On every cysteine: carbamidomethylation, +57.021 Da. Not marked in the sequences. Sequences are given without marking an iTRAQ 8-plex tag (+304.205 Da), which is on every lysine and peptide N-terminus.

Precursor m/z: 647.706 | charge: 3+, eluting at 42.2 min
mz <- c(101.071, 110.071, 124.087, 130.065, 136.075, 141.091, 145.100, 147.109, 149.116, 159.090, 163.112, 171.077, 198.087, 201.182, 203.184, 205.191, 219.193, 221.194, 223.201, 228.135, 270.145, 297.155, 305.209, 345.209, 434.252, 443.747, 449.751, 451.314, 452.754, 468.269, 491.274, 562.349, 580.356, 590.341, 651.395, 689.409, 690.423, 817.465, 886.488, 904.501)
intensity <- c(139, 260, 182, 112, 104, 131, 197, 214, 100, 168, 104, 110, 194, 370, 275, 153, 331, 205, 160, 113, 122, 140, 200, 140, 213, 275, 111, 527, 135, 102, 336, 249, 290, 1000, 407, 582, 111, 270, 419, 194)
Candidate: EGVVQSVTSVAEK, confident
Modified residues: only the fixed ones
Monoisotopic mass: 1940.1040 Da
Share of listed intensity explained: 52%
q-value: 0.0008
Stretches of unproven order: V7-V10
Fragment assignments: 101.071 = immonium Q; 228.135 = VQ internal; 305.209 = tag ion; 434.252 = b1; 451.314 = y1; 491.274 = b2; 562.349 = a3; 580.356 = y2; 590.341 = b3; 651.395 = y3; 689.409 = b4; 817.465 = b5; 886.488 = b6-H2O; 904.501 = b6

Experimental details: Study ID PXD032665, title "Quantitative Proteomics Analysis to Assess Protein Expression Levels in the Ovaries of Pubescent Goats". Species sampled: Capra hircus. The sample: strain: Anhui white goat; material: ovary; itraq mix: prepubertal and pubertal ovaries. enzyme=trypsin. For these measurements the instrument was Q Exactive HF.